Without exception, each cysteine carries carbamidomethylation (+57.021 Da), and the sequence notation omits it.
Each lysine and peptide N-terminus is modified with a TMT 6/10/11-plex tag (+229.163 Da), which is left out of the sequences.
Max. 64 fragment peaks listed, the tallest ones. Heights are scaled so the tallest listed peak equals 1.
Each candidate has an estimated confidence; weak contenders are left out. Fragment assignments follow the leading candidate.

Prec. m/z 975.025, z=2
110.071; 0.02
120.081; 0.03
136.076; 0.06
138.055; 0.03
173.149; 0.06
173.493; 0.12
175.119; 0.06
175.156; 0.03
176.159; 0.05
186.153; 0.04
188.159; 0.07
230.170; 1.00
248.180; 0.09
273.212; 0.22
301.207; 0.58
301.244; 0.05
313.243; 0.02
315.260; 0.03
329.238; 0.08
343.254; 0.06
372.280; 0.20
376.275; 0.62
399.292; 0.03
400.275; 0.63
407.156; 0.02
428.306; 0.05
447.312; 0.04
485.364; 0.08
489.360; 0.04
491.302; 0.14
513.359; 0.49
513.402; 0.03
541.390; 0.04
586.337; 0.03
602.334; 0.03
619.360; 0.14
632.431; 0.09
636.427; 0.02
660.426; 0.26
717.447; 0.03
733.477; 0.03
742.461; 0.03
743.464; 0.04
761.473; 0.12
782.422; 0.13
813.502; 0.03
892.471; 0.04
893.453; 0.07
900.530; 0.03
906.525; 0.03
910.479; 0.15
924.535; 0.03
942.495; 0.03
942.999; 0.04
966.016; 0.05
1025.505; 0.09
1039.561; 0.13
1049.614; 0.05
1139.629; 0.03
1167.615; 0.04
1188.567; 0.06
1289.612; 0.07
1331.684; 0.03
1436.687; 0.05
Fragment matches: 376.275: y1 +K; 491.302: y2 +D; 619.360: y3 +Q; 782.422: y4 +Y; 910.479: y5 +Q; 1025.505: y6 +D; 1188.567: y7 +Y; 1289.612: y8 +T; 1436.687: y9 +F; 301.207: b1 +A; 400.275: b2 +V; 513.359: b3 +L; 660.426: b4 +F; 761.473: b5 +T; 924.535: b6 +Y; 1039.561: b7 +D; 1167.615: b8 +Q; 602.334: y3-NH3; 892.471: y5-H2O; 893.453: y5-NH3; 743.464: b5-H2O; 906.525: b6-H2O; 273.212: a1; 372.280: a2; 485.364: a3; 632.431: a4; 733.477: a5; 1139.629: a8; 966.016: p-H2O²⁺; 407.156: int. YDQ; 120.081: Imm-F; 136.076: Imm-Y; 230.170: tag ion
Best match: AVLFTYDQYQDK
Assignment confidence: confident, 99%
Theoretical neutral mass: 1948.0348 Da
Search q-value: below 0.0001
Measured neutral mass: 1948.035 Da

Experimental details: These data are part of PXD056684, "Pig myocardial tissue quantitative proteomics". The sample originates from Sus scrofa domesticus. Recorded for this sample: strain: Large White; material: myocardial tissue. Proteins were subjected to digestion with trypsin. Tandem mass spectra were obtained on Orbitrap Fusion by means of HCD fragmentation.